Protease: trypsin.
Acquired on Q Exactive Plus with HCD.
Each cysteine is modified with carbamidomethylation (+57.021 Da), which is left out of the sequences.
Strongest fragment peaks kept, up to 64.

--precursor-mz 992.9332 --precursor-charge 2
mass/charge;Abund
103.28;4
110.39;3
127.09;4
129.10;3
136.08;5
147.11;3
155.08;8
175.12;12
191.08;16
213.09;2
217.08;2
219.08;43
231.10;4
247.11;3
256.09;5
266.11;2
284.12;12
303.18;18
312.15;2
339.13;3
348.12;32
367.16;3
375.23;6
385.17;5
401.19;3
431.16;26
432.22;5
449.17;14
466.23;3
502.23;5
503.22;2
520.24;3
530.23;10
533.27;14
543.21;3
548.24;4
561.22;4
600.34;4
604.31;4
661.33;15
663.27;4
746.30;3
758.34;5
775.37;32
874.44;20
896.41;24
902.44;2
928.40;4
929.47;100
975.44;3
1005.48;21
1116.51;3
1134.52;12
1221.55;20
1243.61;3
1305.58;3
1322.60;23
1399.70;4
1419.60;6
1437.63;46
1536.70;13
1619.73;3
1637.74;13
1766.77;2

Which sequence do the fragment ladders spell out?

For the precursor at m/z 992.9332 in charge state 2+, the neutral mass is 1983.852 Da.

y ions read from the C-terminal end; the starting point is water plus a proton (19.018):
y1 175.12: +156.10 = R
y2 303.18: +128.06 = Q
y3 432.22: +129.04 = E
y4 533.27: +101.05 = T
y5 604.31: +71.04 = A
y6 661.33: +57.02 = G
y7 775.37: +114.04 = N
y8 874.44: +99.07 = V
y9 1005.48: +131.04 = M
y10 1134.52: +129.04 = E
y11 1221.55: +87.03 = S
y12 1322.60: +101.05 = T
y13 1437.63: +115.03 = D
y14 1536.70: +99.07 = V
y15 1637.74: +101.04 = T
y16 1766.77: +129.03 = E
Interval from the last y ion to the full peptide (MH+): 218.09 = tentatively A + F, or A + M(+15.99), or M + S, order unknown

b ladder as read from the N-terminus, with a proton (1.007) as the base:
b2 219.08: +218.07 = tentatively A + M(+15.99), or M + S, order unknown
b3 348.12: +129.04 = E
b4 449.17: +101.05 = T
b5 548.24: +99.07 = V
b6 663.27: +115.03 = D

That gives [218.07]ETVDTSEMVNGATEQR; these steps do not settle the rest.

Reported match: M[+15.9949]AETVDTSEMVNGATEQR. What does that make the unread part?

- M[+15.9949]A: calculated 218.073, observed 218.07
Total: 1983.851 Da calculated, 1983.852 Da from the precursor.

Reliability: 0.99
Fragment assignments:
m/z 155.08: b2-CH4SO
m/z 175.12: y1
m/z 191.08: a2
m/z 213.09: internal ET-H2O
m/z 217.08: internal DT
m/z 219.08: b2
m/z 231.10: internal ET
m/z 284.12: b3-CH4SO
m/z 303.18: y2
m/z 348.12: b3
m/z 385.17: b4-CH4SO
m/z 431.16: b4-H2O
m/z 432.22: y3
m/z 449.17: b4
m/z 520.24: a5
m/z 530.23: b5-H2O
m/z 533.27: y4
m/z 548.24: b5
m/z 604.31: y5
m/z 661.33: y6
m/z 663.27: b6
m/z 746.30: b7-H2O
m/z 758.34: y7-NH3
m/z 775.37: y7
m/z 874.44: y8
m/z 1005.48: y9
m/z 1116.51: y10-H2O
m/z 1134.52: y10
m/z 1221.55: y11
m/z 1305.58: y12-NH3
m/z 1322.60: y12
m/z 1437.63: y13
m/z 1536.70: y14
m/z 1619.73: y15-H2O
m/z 1637.74: y15
m/z 1766.77: y16